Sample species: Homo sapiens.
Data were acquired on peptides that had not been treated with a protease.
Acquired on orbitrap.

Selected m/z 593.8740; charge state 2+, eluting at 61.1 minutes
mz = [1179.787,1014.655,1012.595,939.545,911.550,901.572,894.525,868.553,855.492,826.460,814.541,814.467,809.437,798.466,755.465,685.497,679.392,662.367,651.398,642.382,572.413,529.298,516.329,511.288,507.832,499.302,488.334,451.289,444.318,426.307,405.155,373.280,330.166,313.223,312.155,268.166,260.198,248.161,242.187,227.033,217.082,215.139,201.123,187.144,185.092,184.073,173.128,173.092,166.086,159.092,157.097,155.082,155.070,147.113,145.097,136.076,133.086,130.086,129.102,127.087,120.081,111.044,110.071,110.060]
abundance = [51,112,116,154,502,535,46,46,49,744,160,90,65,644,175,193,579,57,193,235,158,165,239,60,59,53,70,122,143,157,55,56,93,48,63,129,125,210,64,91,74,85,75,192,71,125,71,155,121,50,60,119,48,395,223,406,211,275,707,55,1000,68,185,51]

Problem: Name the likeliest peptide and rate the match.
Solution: ATLSEIKALLK (prob. 0.99)

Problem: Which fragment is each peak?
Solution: 129.102: y1-H2O, 130.086: y1-NH3, 145.097: a2, 147.113: y1, 155.082: b2-H2O, 173.092: b2, 242.187: y2-H2O, 260.198: y2, 268.166: b3-H2O, 312.155: internal LSE-H2O, 313.223: internal IKA, 330.166: internal LSE, 373.280: y3, 426.307: y4-H2O, 444.318: y4, 451.289: y8++, 507.832: y9++, 572.413: y5, 685.497: y6, 814.467: b8, 814.541: y7, 901.572: y8, 1014.655: y9